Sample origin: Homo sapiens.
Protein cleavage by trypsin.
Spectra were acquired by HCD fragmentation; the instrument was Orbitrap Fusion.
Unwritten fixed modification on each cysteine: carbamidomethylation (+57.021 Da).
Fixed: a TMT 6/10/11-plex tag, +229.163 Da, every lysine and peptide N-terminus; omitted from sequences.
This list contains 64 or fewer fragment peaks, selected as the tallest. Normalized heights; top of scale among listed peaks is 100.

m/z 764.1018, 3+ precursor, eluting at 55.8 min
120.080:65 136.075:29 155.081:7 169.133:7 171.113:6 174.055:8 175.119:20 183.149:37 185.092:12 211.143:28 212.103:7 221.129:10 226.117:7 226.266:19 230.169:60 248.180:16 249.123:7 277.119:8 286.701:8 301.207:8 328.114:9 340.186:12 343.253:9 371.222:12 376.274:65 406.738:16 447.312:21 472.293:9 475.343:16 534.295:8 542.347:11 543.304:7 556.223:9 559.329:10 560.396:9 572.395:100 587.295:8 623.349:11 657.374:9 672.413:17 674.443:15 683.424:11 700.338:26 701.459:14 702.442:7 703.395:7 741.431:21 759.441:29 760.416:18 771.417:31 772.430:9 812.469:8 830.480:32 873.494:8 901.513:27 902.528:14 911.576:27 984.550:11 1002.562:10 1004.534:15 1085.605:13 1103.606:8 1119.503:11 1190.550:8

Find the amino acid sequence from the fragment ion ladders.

The precursor sits at m/z 764.1018 with charge 3+, so the neutral mass is 2289.284 Da.

Reading from the C-terminal end, the y series starts at water plus a proton (19.018):
y1 376.274: +357.256 = K(+229.16)
y2 475.343: +99.069 = V
y3 572.395: +97.052 = P
y 911.576: +339.181 = a gap, not read here
What remains between the final y ion and the whole peptide (MH+)? 1378.71 = a gap, not read here

The b ions, taken from the N-terminus, build up from a proton (1.007):
b1 343.253: +342.246 = L/I with the terminal +229.16
b2 472.293: +129.040 = E
b3 559.329: +87.036 = S
b4 672.413: +113.084 = L/I
b5 759.441: +87.028 = S
b6 830.480: +71.039 = A
b7 901.513: +71.033 = A
b8 1002.562: +101.049 = T
b9 1103.606: +101.044 = T

Given the precursor mass, the b ion at 1103.606 and the y ion at 911.576 break bonds that are 276.12 apart: tentatively E + F, order unknown

These singly charged ions give only part of the sequence: LESLSAATT[gap 276.12][gap 339.181]PVK. I and L are not distinguished.

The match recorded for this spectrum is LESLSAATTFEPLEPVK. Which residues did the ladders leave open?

276.12 = FE (calculated 276.111)
339.181 = PLE (calculated 339.179)
Whole peptide: calculated 2289.287 Da, measured 2289.284.

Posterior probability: 0.99
Fragment ions: 120.08 (immonium F), 183.15 (int(PL-CO)), 211.14 (int(PL)), 221.13 (int(TF-CO)), 230.17 (intact tag), 249.12 (int(TF)), 277.12 (int(FE)), 286.70 (y3²⁺), 340.19 (int(EPL)), 343.25 (b1), 376.27 (y1), 472.29 (b2), 475.34 (y2), 559.33 (b3), 572.40 (y3), 672.41 (b4), 683.42 (y4-H2O), 741.43 (b5-H2O), 759.44 (b5), 812.47 (b6-H2O), 830.48 (b6), 901.51 (b7), 911.58 (y6), 984.55 (b8-H2O), 1002.56 (b8), 1085.61 (b9-H2O), 1103.61 (b9)